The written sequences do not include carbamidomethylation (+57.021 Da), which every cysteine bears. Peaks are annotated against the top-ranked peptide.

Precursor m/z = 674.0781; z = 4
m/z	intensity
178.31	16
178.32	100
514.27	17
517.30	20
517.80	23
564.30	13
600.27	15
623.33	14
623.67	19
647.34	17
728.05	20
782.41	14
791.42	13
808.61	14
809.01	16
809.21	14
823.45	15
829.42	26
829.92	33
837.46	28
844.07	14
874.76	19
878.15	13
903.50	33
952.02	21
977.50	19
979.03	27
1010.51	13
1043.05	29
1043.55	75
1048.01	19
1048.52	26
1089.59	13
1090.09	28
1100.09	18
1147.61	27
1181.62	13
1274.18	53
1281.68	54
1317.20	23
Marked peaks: {"y9": 1010.51, "z6": 600.27, "z22³⁺": 844.07, "c17²⁺": 1048.01, "c17²⁺+i": 1048.52}
Shortlist:
* FELEDCLIEVLHNAHKEEPATQA (prob. 0.60)
* something else (prob. 0.40)

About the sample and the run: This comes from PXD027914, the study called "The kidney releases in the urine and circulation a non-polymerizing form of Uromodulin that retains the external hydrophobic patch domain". Sample conditions: organism: Homo sapiens; method: Orbitrap Fusion Lumos, trypsin digest, EThcD. Protease: trypsin. Which fragmentation method? EThcD.